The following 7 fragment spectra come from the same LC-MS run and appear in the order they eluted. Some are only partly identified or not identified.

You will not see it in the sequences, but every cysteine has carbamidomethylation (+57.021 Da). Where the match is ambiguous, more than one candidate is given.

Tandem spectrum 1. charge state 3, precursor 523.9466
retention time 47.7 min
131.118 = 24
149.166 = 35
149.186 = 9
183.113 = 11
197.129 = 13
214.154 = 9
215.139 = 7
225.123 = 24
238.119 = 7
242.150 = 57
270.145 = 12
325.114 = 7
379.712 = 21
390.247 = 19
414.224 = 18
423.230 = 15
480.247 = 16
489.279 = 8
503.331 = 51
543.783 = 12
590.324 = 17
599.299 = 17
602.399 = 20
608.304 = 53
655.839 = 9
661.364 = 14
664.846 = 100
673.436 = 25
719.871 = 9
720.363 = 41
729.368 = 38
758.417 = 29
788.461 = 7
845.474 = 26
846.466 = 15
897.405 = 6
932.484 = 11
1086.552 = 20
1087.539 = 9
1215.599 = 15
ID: IQIEDGS(-18.01)GDAVLSRK
Certainty: 45%
Next best: IQIED(-18.01)GSGDAVLSRK [45%]
The site of the modification is ambiguous.
Measured neutral mass: 1568.818 Da
Annotated peaks under the best match: 390.247 is y3, 503.331 is y4, 602.399 is y5, 673.436 is y6, 788.461 is y7, 1086.552 is y11, 543.783 is y11^2, 1215.599 is y12, 608.304 is y12^2, 664.846 is y13^2, 242.150 is b2, 599.299 is b5, 897.405 is b9, 655.839 is y13-H2O^2, 719.871 is y14-H2O^2, 720.363 is y14-NH3^2, 225.123 is b2-NH3, 214.154 is a2

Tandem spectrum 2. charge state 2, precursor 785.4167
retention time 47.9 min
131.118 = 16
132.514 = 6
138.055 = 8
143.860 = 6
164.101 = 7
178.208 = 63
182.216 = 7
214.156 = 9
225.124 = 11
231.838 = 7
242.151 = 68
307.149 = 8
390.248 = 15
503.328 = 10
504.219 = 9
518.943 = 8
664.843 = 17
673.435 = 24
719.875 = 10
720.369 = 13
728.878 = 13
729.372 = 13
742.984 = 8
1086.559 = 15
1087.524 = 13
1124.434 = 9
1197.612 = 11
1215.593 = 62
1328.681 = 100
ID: IQIED(-18.01)GSGDAVLSRK
Certainty: 30%
Next best: IQIEDGSGD(-18.01)AVLSRK [30%]; IQIEDGS(-18.01)GDAVLSRK [25%]
The site of the modification is ambiguous.
Measured neutral mass: 1568.819 Da
Annotated peaks under the best match: 390.248 is y3, 503.328 is y4, 673.435 is y6, 1086.559 is y11, 1215.593 is y12, 1328.681 is y13, 664.843 is y13^2, 728.878 is y14^2, 242.151 is b2, 719.875 is y14-H2O^2, 720.369 is y14-NH3^2, 225.124 is b2-NH3, 214.156 is a2

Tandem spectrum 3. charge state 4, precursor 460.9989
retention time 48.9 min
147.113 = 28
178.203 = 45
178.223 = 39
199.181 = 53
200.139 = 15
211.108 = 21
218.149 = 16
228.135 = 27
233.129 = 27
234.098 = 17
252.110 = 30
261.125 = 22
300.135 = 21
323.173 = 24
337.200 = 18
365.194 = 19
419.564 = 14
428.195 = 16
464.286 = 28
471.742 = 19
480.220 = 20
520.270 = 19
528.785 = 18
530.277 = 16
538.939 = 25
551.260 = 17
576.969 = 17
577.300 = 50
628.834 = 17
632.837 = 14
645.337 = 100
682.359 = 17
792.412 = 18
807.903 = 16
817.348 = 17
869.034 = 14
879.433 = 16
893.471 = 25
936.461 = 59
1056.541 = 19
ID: ILGGHLDAKGSFPW(+15.99)QAK
Certainty: 65%
Next best: ILGGHLDAKGSFP(+15.99)WQAK [10%]
The site of the modification is ambiguous.
Measured neutral mass: 1839.966 Da
Annotated peaks under the best match: 147.113 is y1, 218.149 is y2, 645.337 is y5, 323.173 is y5^2, 792.412 is y6, 879.433 is y7, 936.461 is y8, 682.359 is y12^2, 807.903 is y15^2, 538.939 is y15^3, 200.139 is y2-H2O, 530.277 is y4-H2O, 199.181 is a2, 228.135 is internal-LGG, 252.110 is internal-GGH, 365.194 is internal-LGGH, 428.195 is internal-PW(+15.99)Q

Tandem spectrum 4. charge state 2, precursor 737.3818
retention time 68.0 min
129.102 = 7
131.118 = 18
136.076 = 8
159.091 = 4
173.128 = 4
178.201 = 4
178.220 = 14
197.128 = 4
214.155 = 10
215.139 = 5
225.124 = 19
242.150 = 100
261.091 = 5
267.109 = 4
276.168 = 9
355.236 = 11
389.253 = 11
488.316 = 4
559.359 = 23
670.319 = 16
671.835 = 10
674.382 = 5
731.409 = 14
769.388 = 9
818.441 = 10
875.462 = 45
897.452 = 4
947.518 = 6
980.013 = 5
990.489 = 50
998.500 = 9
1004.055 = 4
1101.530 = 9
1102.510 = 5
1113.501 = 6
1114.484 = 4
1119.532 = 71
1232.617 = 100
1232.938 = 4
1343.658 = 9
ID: IQIEDGSGDAVLSR(+14.02)
Certainty: 90%
PTMs: methylation on R14; Molecular formula: C61H104N18O24; Precursor mass error: +1.3 ppm; Matched intensity: 78%; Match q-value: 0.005; Measured neutral mass: 1472.749 Da
Annotated peaks: 276.168 is y2, 389.253 is y3, 488.316 is y4, 559.359 is y5, 674.382 is y6, 731.409 is y7, 818.441 is y8, 875.462 is y9, 990.489 is y10, 1119.532 is y11, 1232.617 is y12, 242.150 is b2, 355.236 is b3, 1101.530 is y11-H2O, 1102.510 is y11-NH3, 1343.658 is y13-NH3, 671.835 is y13-H2O^2, 225.124 is b2-NH3, 214.155 is a2

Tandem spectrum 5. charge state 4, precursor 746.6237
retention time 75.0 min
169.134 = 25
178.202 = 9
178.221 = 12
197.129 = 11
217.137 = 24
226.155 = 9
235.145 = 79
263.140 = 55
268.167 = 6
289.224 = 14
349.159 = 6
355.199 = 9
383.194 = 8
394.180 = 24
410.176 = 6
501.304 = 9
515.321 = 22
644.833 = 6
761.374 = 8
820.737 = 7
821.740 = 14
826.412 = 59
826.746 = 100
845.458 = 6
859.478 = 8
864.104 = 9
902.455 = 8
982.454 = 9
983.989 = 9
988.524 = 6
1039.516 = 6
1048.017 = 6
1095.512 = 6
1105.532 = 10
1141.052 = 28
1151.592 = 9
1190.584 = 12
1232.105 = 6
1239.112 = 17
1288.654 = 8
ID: YVMLPVADQYNCIKHYEGSTVPEK(+14.02)K
Certainty: 75%
Next best: YVMLPVADQYNCIKHYEGSTVPE(+14.02)KK [5%]; YVMLPVADQYNCIKHYEGSTVPEKK(+14.02) [5%]
The site of the modification is ambiguous.
Measured neutral mass: 2982.466 Da
Annotated peaks under the best match: 289.224 is y2, 515.321 is y4, 988.524 is y9, 1151.592 is y10, 1288.654 is y11, 644.833 is y11^2, 902.455 is y15^2, 983.989 is y16^2, 1048.017 is y17^2, 1105.532 is y18^2, 1141.052 is y19^2, 1190.584 is y20^2, 1239.112 is y21^2, 826.412 is y21^3, 864.104 is y22^3, 263.140 is b2, 394.180 is b3, 1039.516 is y17-NH3^2, 235.145 is a2, 169.134 is internal-PV-CO, 197.129 is internal-PV, 268.167 is internal-PVA, 383.194 is internal-PVAD, 826.746 is y21^3 isotope

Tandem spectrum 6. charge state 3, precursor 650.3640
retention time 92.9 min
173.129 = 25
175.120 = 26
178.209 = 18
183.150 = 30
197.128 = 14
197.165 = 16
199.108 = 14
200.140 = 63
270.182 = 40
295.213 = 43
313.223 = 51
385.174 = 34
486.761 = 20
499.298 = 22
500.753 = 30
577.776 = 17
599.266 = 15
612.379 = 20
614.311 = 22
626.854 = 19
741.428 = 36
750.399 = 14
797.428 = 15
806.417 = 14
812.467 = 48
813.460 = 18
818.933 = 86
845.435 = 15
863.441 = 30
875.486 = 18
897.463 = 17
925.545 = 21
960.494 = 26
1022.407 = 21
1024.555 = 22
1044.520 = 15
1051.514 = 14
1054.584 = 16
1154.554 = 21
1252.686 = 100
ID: AKLPDATPTELAELVN(-17.03)KR
Certainty: 75%
Measured neutral mass: 1948.070 Da
Annotated peaks: 175.120 is y1, 499.298 is y4, 612.379 is y5, 741.428 is y6, 812.467 is y7, 925.545 is y8, 1054.584 is y9, 1252.686 is y11, 626.854 is y11^2, 818.933 is y15^2, 875.486 is y16^2, 200.140 is b2, 313.223 is b3, 295.213 is b3-H2O, 197.128 is b4-NH3^2, 199.108 is internal-TP, 385.174 is internal-PDAT

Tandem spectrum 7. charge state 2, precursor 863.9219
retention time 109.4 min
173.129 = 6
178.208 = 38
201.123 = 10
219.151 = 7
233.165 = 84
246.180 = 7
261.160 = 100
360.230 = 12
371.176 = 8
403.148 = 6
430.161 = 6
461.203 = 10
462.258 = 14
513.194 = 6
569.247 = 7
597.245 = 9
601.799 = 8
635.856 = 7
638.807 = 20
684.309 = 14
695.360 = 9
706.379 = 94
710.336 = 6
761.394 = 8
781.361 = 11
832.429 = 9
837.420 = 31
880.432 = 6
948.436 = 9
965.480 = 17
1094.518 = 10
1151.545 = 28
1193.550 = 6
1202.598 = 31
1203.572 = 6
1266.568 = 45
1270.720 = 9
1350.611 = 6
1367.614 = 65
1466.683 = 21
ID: LFVTN(+0.98)GEQMPFSEVK
Certainty: 99%
PTMs: deamidation on N5; Molecular formula: C78H119N17O25S; Precursor mass error: +0.5 ppm; Matched intensity: 72%; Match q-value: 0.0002; Measured neutral mass: 1725.829 Da
Annotated peaks: 246.180 is y2, 462.258 is y4, 706.379 is y6, 837.420 is y7, 965.480 is y8, 1094.518 is y9, 1151.545 is y10, 1266.568 is y11, 1367.614 is y12, 684.309 is y12^2, 1466.683 is y13, 261.160 is b2, 360.230 is b3, 233.165 is a2, 173.129 is internal-VT-CO, 201.123 is internal-VT, 403.148 is internal-TN(+0.98)GE, 430.161 is internal-N(+0.98)GEQ, 461.203 is internal-PFSE

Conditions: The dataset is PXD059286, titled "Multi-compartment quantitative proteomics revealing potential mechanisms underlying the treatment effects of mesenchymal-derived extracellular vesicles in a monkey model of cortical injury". Derived from Macaca mulatta. The sample: material: depleted plasma; health: cortical injury of primary motor cortex; time: 14 days after injury (before second infusion). Enzyme: trypsin. Acquired on Orbitrap Fusion Lumos with HCD.